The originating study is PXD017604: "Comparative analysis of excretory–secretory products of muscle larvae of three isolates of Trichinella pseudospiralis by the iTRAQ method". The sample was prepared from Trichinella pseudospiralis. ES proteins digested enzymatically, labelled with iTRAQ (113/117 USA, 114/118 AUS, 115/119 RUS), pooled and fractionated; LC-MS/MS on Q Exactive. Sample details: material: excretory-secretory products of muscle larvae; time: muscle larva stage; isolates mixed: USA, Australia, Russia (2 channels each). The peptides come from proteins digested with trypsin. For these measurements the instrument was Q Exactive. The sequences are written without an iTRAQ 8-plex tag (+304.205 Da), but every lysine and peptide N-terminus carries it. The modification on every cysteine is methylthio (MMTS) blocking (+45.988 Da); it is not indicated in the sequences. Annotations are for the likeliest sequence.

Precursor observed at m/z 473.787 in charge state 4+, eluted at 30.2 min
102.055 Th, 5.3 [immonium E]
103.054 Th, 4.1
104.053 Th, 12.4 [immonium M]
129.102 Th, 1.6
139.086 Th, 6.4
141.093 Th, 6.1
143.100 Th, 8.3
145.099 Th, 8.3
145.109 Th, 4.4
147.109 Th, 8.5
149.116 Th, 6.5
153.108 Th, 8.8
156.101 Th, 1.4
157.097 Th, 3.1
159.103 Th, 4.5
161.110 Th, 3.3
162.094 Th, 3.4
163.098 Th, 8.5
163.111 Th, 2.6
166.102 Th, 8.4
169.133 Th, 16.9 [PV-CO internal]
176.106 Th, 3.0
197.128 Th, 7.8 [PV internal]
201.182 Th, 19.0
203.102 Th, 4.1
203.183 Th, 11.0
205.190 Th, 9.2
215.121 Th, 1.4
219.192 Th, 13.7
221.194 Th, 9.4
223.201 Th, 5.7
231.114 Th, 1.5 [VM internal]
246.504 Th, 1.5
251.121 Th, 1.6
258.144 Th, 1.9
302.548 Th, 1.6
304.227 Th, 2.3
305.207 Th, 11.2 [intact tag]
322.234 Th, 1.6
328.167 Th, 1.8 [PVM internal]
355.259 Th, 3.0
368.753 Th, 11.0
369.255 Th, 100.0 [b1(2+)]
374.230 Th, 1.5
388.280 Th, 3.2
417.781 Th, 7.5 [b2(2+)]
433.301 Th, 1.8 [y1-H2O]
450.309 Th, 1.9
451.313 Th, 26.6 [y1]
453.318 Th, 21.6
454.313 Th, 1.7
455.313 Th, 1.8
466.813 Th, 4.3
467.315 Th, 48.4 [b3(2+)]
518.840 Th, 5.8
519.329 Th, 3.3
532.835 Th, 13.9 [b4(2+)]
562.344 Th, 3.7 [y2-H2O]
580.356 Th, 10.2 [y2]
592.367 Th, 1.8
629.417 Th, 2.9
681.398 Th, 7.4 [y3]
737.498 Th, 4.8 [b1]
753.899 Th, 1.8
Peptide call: KPVMFTEK
How sure: high
Not ruled out: none close
PTMs: only the fixed ones | Chemical formula: C66[13C]21H146N19[15N]3O21S | Theoretical neutral mass: 1891.1369 Da | Explained intensity: 53% | Backbone bonds with an ion: 7 of 7 | Source protein: Enteropeptidase (Tmprss15, A0A0V1FWX8) | Protein positions: 150-157 | Organism: Trichinella pseudospiralis | Measured neutral mass: 1891.119 Da